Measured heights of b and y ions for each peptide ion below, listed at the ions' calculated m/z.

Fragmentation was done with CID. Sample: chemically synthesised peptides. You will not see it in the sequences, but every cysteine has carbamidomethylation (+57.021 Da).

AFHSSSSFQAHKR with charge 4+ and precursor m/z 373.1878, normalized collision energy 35
147.429 / 0.04 <y3+++>
152.111 / 0.01 <y2++>
171.108 / 0.02 <y4+++>
175.119 / 0.14 <y1>
178.589 / 0.02 <b3++>
213.794 / 0.05 <y5+++>
219.113 / 0.04 <b2>
220.640 / 0.04 <y3++>
222.106 / 0.03 <b4++>
262.817 / 0.08 <y6+++>
265.622 / 0.13 <b5++>
291.828 / 0.36 <y7+++>
303.214 / 0.10 <y2>
309.138 / 0.23 <b6++>
320.188 / 0.16 <y5++>
320.839 / 0.32 <y8+++>
352.654 / 0.19 <b7++>
356.172 / 0.29 <b3>
378.860 / 0.04 <y10+++>
393.722 / 0.77 <y6++>
424.546 / 0.29 <y11+++>
426.188 / 0.15 <b8++>
437.238 / 0.97 <y7++>
439.211 / 0.06 <b12+++>
440.273 / 0.15 <y3>
443.204 / 0.10 <b4>
473.569 / 1.00 <y12+++>
480.754 / 0.79 <y8++>
490.217 / 0.03 <b9++>
511.310 / 0.08 <y4>
524.270 / 0.07 <y9++>
525.736 / 0.03 <b10++>
530.236 / 0.09 <b5>
567.786 / 0.11 <y10++>
594.265 / 0.04 <b11++>
617.268 / 0.05 <b6>
636.316 / 0.01 <y11++>
639.369 / 0.01 <y5>
658.313 / 0.01 <b12++>
704.300 / 0.02 <b7>
786.437 / 0.01 <y6>
873.469 / 0.01 <y7>
979.427 / 0.01 <b9>

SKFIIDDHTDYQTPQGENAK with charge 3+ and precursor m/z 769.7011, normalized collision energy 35
216.134 / 0.01 <b2>
218.150 / 0.01 <y2>
231.121 / 0.01 <y4++>
295.189 / 0.04 <b5++>
332.193 / 0.04 <y3>
363.203 / 0.09 <b3>
372.188 / 0.07 <y7++>
410.216 / 0.03 <b7++>
461.235 / 0.03 <y4>
476.287 / 0.08 <b4>
518.257 / 0.10 <y5>
529.269 / 0.03 <b9++>
568.273 / 0.03 <y10++>
586.783 / 0.19 <b10++>
589.371 / 0.09 <b5>
625.786 / 0.09 <y11++>
646.315 / 0.09 <y6>
668.314 / 0.12 <b11++>
676.310 / 0.21 <y12++>
704.398 / 0.15 <b6>
732.344 / 0.31 <b12++>
743.368 / 0.71 <y7>
744.839 / 0.19 <y13++>
782.868 / 0.11 <b13++>
802.353 / 0.21 <y14++>
831.394 / 0.11 <b14++>
844.416 / 0.30 <y8>
859.866 / 0.17 <y15++>
916.408 / 0.32 <y16++>
923.934 / 0.07 <b16++>
956.484 / 0.06 <b8>
972.950 / 0.22 <y17++>
988.455 / 0.08 <b17++>
1045.477 / 0.04 <b18++>
1046.484 / 1.00 <y18++>
1057.531 / 0.06 <b9>
1080.995 / 0.10 <b19++>
1110.532 / 0.04 <y19++>
1135.538 / 0.14 <y10>
1172.558 / 0.09 <b10>
1250.565 / 0.04 <y11>
1335.622 / 0.02 <b11>
1351.612 / 0.05 <y12>
1488.671 / 0.01 <y13>
1564.728 / 0.02 <b13>
1718.725 / 0.01 <y15>

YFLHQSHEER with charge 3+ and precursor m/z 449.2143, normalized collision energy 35
152.584 / 0.01 <y2++>
175.119 / 0.01 <y1>
217.106 / 0.01 <y3++>
285.635 / 0.02 <y4++>
304.162 / 0.05 <y2>
311.139 / 0.12 <b2>
329.151 / 0.02 <y5++>
345.174 / 0.01 <b5++>
393.180 / 0.02 <y6++>
424.223 / 0.01 <b3>
433.204 / 0.05 <y3>
457.219 / 0.02 <b7++>
461.710 / 0.28 <y7++>
518.252 / 1.00 <y8++>
521.741 / 0.01 <b8++>
561.282 / 0.01 <b4>
570.263 / 0.02 <y4>
586.262 / 0.02 <b9++>
591.786 / 0.18 <y9++>
657.295 / 0.05 <y5>
689.341 / 0.01 <b5>
776.373 / 0.01 <b6>
785.354 / 0.07 <y6>
913.432 / 0.01 <b7>
922.413 / 0.01 <y7>
1042.474 / 0.01 <b8>

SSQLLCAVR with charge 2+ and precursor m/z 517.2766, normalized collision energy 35
175.071 / 0.25 <b2>
175.119 / 0.25 <y1>
274.187 / 0.25 <y2>
303.130 / 0.15 <b3>
309.673 / 0.02 <y5++>
345.224 / 0.22 <y3>
366.215 / 0.01 <y6++>
416.214 / 0.46 <b4>
430.245 / 0.63 <y7++>
473.761 / 0.05 <y8++>
505.255 / 1.00 <y4>
529.298 / 0.36 <b5>
618.339 / 0.81 <y5>
689.329 / 0.14 <b6>
731.423 / 0.55 <y6>
760.366 / 0.20 <b7>
859.434 / 0.53 <b8>
859.482 / 0.53 <y7>
946.514 / 0.01 <y8>

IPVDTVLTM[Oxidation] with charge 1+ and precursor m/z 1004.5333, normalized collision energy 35
310.213 / 0.01 <b3>
380.185 / 0.04 <y3>
425.239 / 0.08 <b4>
479.253 / 0.03 <y4>
526.287 / 0.09 <b5>
580.301 / 0.06 <y5>
625.356 / 1.00 <b6>
695.328 / 0.03 <y6>
738.440 / 0.38 <b7>
794.396 / 0.02 <y7>
839.487 / 0.12 <b8>
891.449 / 0.08 <y8>

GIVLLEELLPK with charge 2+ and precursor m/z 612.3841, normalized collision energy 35
244.166 / 0.46 <y2>
270.181 / 0.03 <b3>
300.192 / 0.01 <y5++>
357.250 / 0.91 <y3>
364.713 / 0.01 <y6++>
383.265 / 0.04 <b4>
421.255 / 0.01 <y7++>
470.334 / 0.04 <y4>
477.797 / 0.06 <y8++>
496.349 / 0.05 <b5>
527.331 / 0.08 <y9++>
583.873 / 0.09 <y10++>
599.376 / 0.04 <y5>
625.392 / 0.02 <b6>
728.419 / 0.07 <y6>
754.435 / 0.06 <b7>
841.503 / 0.05 <y7>
867.519 / 1.00 <b8>
954.587 / 0.04 <y8>
980.603 / 0.88 <b9>
1053.655 / 0.01 <y9>
1077.655 / 0.04 <b10>

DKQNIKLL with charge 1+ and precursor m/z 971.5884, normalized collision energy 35
372.188 / 0.02 <b3>
373.281 / 0.02 <y3>
486.231 / 0.05 <b4>
486.365 / 0.05 <y4>
599.315 / 0.41 <b5>
600.408 / 0.07 <y5>
727.410 / 0.43 <b6>
728.466 / 0.07 <y6>
840.494 / 1.00 <b7>
856.561 / 0.40 <y7>